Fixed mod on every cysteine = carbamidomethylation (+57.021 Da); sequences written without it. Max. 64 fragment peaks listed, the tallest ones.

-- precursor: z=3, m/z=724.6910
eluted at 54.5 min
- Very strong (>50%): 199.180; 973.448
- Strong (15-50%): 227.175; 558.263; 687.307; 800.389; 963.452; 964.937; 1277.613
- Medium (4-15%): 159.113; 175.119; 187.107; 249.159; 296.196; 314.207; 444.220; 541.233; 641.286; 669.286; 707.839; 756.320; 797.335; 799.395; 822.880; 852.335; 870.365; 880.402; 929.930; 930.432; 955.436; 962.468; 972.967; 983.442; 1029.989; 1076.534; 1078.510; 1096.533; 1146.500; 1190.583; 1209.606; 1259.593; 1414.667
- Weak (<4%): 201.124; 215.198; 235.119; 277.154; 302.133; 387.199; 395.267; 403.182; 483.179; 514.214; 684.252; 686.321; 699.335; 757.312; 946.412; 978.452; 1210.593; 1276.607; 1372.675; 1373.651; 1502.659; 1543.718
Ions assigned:
y1 175.119
y3 387.199
y4 444.220
y5 558.263
y6 687.307
y7 800.389
y8 963.452
y9 1076.534
y10 1190.583
y11 1277.613
y12 1414.667
y12++ 707.839
y13 1543.718
y14++ 822.880
y15++ 880.402
y16++ 929.930
y17++ 973.448
y18++ 1029.989
b2 227.175
b3 314.207
b10 1096.533
b11 1209.606
b12 1372.675
y5-NH3 541.233
y11-H2O 1259.593
y17-NH3++ 964.937
b3-H2O 296.196
b4-H2O 395.267
b10-H2O 1078.510
b14-NH3++ 799.395
a2 199.180
SV-CO internal 159.113
SV internal 187.107
IS internal 201.124
IY-CO internal 249.159
IY internal 277.154
SVD internal 302.133
SVDT internal 403.182
y16++ isotope 930.432
Possible sequences:
- LISVDTEHSNIYLQ(+0.98)NGPDR, probability 98%
Mods: deamidation on Q14
Formula: C93H146N26O34
Monoisotopic mass: 2171.0495 Da
Explained intensity: 83%
Bonds covered: 17 of 18
Source protein: Ceruloplasmin (CP, P00450)
Taxon: Homo sapiens
Residues whose order the peaks leave open: P17-D18

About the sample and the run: Sample source (organism): Homo sapiens. Conditions of this sample: material: depleted plasma; treatment: adalimumab; clinical group: axial spondyloarthritis, non-responder. Peptides were generated by digestion with trypsin. Spectra were acquired on Q Exactive HF.